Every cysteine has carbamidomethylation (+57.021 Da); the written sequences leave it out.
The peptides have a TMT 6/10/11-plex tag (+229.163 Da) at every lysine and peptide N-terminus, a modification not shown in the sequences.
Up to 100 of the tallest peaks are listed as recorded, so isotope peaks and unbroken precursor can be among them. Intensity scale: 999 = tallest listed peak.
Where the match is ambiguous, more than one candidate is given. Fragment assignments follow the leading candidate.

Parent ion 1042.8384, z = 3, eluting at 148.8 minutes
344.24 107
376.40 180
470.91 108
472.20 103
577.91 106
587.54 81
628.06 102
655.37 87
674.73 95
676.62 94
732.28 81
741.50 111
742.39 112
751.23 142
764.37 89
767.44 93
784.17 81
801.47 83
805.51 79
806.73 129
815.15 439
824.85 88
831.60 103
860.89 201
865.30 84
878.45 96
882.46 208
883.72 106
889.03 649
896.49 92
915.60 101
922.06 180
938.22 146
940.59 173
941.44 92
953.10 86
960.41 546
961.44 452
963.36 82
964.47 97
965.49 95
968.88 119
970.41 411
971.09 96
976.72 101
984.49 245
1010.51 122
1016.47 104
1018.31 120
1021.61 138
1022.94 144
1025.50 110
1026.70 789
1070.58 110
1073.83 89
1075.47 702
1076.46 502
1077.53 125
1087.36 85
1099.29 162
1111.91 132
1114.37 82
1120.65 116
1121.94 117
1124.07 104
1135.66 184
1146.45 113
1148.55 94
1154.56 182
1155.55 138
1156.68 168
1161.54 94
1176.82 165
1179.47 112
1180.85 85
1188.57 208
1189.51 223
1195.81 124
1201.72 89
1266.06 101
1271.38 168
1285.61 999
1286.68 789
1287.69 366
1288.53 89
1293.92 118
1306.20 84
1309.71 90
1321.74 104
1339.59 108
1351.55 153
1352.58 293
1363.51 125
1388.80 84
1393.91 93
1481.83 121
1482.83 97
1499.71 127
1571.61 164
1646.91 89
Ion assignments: 960.41 -> y8, 1075.47 -> y9 +D, 1188.57 -> y10 +I, 1351.55 -> y11 +Y, 1154.56 -> b8, 1285.61 -> b9 +M, 1481.83 -> b11 +PV, 815.15 -> b12 2+ +F, 970.41 -> b14 2+ +FY, 1026.70 -> b15 2+ +I, 1306.20 -> b20 2+, 1076.46 -> y9 M+1, 1155.55 -> b8 M+1, 1286.68 -> b9 M+1, 1482.83 -> b11 M+1
Candidates, best first:
1) LNPQEEVDMPVFFYIDPEFAEDPR (good)
PTMs: only the fixed ones; Chemical formula: C141[13C]4H209N30[15N]O44S; Monoisotopic mass: 3125.4895 Da; Matched intensity: 36%; Backbone bonds with an ion: 9 of 23; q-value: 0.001; Taxon: Homo sapiens; Observed mass: 3125.493 Da

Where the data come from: Material from Homo sapiens was analysed. The digest was prepared with trypsin. Instrument: Orbitrap Fusion, CID. The fragment scans are low resolution (about ±0.5 m/z).